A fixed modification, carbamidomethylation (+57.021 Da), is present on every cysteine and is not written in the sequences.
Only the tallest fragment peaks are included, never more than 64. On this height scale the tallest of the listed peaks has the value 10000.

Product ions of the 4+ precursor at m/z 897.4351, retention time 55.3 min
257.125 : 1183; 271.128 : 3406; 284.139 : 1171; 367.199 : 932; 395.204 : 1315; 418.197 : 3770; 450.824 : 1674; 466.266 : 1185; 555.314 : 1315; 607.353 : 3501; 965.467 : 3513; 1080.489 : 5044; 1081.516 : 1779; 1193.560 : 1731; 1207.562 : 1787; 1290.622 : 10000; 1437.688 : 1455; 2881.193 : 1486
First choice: NVQQGFAATLDDDKPWYSIFPIDNEDLVYGR
Probability: 0.60
Labelled peaks: 257.125 int. QQ | 284.139 int. PW | 395.204 y3 | 607.353 y5 | 965.467 y8 | 1080.489 y9 | 1193.560 y10 | 1290.622 y11 | 1437.688 y12

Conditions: The sample material stems from Homo sapiens. Sample details: strain: Flp-In T-REx HEK293; material: cell lysate; genotype: stable expression of EGFP-CALCOCO1; treatment: bait: EGFP-CALCOCO1; extract: GFP immunoprecipitate. Digested with trypsin. Recorded with HCD fragmentation (instrument: Q Exactive).